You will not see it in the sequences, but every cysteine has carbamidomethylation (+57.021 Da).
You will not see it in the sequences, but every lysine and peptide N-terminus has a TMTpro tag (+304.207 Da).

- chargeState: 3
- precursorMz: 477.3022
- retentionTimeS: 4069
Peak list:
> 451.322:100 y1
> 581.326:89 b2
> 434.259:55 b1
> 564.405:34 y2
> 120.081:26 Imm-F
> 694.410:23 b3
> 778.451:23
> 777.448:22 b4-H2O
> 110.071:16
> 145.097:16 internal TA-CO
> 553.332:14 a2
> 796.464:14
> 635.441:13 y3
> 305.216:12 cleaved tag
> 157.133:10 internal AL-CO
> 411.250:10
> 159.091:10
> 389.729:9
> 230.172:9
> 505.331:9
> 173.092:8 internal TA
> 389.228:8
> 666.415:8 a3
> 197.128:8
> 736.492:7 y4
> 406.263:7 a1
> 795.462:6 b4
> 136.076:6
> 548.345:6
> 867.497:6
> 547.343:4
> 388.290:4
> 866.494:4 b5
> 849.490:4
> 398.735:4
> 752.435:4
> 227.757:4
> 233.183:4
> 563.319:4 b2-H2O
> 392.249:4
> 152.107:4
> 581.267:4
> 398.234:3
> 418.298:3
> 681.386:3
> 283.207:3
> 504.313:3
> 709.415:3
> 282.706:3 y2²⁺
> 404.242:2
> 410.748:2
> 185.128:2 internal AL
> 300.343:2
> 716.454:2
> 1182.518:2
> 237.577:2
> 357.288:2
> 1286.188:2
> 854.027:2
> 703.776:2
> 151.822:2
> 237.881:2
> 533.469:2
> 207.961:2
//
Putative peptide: EFLTALK
Conf.: very strong, 99%
Molecular formula: C55[13C]14H114N10[15N]4O17
Calculated mass: 1428.8837 Da
Mass error: +0.7 ppm
Backbone bonds with an ion: 6 of 6
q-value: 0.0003
Species: Homo sapiens

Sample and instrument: The specimen is from Homo sapiens. Sample conditions: material: cells. The enzyme used for digestion was trypsin. Fragmentation was carried out by HCD.